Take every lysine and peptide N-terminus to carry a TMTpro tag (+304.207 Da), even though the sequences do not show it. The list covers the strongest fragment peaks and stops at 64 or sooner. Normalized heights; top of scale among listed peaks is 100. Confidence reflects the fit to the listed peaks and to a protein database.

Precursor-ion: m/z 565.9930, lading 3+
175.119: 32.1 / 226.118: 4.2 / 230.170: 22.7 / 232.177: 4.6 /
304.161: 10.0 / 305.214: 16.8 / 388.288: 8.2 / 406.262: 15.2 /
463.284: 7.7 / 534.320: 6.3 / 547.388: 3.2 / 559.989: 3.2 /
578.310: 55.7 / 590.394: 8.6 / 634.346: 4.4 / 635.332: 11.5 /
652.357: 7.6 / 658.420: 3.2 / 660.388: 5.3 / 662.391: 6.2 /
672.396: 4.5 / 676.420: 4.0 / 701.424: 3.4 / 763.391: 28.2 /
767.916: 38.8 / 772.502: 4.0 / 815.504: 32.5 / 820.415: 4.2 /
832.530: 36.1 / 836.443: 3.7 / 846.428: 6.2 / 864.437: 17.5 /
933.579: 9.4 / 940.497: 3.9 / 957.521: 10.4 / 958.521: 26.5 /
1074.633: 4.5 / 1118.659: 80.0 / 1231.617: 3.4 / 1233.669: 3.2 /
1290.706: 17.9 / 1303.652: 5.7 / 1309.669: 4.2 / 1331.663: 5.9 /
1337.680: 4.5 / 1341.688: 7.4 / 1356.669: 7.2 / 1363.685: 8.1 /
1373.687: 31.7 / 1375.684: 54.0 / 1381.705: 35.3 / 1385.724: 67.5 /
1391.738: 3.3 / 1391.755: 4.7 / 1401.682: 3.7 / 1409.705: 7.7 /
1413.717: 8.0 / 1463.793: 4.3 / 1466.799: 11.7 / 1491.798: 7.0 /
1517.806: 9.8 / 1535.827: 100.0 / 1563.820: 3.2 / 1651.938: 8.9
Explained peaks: 175.119 is y1 +R, 832.530 is y4 +PQK, 933.579 is y5 +T, 1118.659 is y7 +GQ, 1290.706 is y9 +GD, 406.262 is b1 +T, 463.284 is b2 +G, 578.310 is b3 +D, 635.332 is b4 +G, 763.391 is b5 +Q, 864.437 is b6 +T, 590.394 is y2-NH3, 815.504 is y4-NH3, 846.428 is b6-H2O, 836.443 is a6, 559.989 is precursor-H2O^3, 658.420 is int. PQK, 305.214 is tag ion
ID: TGDGQTPQKR
Est. probability: 0.99
Mods: only the fixed ones
Formula: C59[13C]14H124N18[15N]4O23
Calculated mass: 1694.9561 Da
Precursor mass error: +0.6 ppm
Cleavages seen: 7 of 9
From protein: Sodium/mannose cotransporter SLC5A10 (Slc5a10, Q5SWY8)
Protein positions: 561-570
Organism: Mus musculus
Precursor neutral mass: 1694.957 Da
Stretches of unproven order: P7-K9

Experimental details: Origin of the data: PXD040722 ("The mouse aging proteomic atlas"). Species: Mus musculus. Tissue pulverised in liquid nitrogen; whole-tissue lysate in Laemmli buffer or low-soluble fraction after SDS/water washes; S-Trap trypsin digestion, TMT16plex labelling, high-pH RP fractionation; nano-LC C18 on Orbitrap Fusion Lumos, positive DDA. Digest: trypsin. Mass spectrometer: Orbitrap Fusion Lumos.